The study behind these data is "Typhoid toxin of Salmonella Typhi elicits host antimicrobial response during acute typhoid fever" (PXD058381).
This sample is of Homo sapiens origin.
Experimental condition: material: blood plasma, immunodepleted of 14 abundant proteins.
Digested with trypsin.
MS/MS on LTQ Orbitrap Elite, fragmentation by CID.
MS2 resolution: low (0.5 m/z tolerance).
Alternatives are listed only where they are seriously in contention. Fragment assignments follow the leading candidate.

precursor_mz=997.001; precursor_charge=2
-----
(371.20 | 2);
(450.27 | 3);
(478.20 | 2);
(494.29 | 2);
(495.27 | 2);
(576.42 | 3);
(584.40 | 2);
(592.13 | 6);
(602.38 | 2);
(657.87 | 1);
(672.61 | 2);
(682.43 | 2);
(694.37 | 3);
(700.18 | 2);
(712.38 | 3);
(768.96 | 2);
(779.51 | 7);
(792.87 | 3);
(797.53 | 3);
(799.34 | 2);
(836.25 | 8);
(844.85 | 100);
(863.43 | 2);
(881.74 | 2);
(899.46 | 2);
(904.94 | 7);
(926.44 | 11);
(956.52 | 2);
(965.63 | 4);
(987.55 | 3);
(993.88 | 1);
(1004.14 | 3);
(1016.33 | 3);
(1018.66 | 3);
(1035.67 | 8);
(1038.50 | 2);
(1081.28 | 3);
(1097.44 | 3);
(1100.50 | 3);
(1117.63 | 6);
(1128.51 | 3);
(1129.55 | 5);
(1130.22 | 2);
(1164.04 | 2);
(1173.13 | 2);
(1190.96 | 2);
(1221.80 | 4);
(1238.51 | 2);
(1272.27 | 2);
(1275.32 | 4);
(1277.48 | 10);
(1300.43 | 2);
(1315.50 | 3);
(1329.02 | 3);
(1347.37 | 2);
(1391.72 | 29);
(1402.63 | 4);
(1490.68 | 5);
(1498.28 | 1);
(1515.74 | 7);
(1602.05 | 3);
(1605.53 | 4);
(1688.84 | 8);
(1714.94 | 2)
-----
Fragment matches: y4 (478.20), y9^2+ (495.27), y7 (779.51), y15-H2O^2+ (836.25), y15^2+ (844.85), y16^2+ (926.44), b8-NH3 (987.55), y10-NH3 (1100.50), y10 (1117.63), y11 (1277.48), y12 (1391.72), b12 (1402.63), y13 (1490.68), b13 (1515.74), y15 (1688.84)
Proposed peptide: [Formyl]-IYPTVNC[Carbamidomethyl]QPLGMISLMK
P(correct): 0.85
Other possibilities: other (0.15)
Modified residues: formylation on the N-terminus and carbamidomethylation on C7
Molecular formula: C88H145N21O25S3
Explained intensity: 61%
Source protein: Kininogen-1 (KNG1, P01042)
Residues: 364-380
Stretches of unproven order: P3-T4, P9-L10, G11-M12, S14-K17